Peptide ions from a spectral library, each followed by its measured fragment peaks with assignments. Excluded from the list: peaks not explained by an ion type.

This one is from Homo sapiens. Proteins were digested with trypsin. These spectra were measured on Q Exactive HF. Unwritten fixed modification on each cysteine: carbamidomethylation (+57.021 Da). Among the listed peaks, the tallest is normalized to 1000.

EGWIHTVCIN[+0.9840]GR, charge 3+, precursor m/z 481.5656
110.072[334] "H immonium";133.043[430] "C(cam) immonium";158.092[58] "y1-NH3";159.091[373] "W immonium";169.061[173] "b2-H2O"
175.118[233] "y1";201.123[254] "internal TV";229.119[84] "internal IN[+0.9840]";232.140[1000] "y2";239.113[74] "internal HT"
251.149[177] "internal IH";330.138[68] "y3-NH3";347.166[854] "y3";355.136[53] "b3-H2O";460.251[515] "y4"
470.224[56] "y8-H2O++";479.228[66] "y8++";603.259[51] "y5-NH3";605.277[154] "b5-H2O";620.279[354] "y5"
706.329[210] "b6-H2O";719.348[71] "y6";805.393[202] "b7-H2O";820.397[143] "y7";965.424[76] "b8-H2O"
Confidence: confident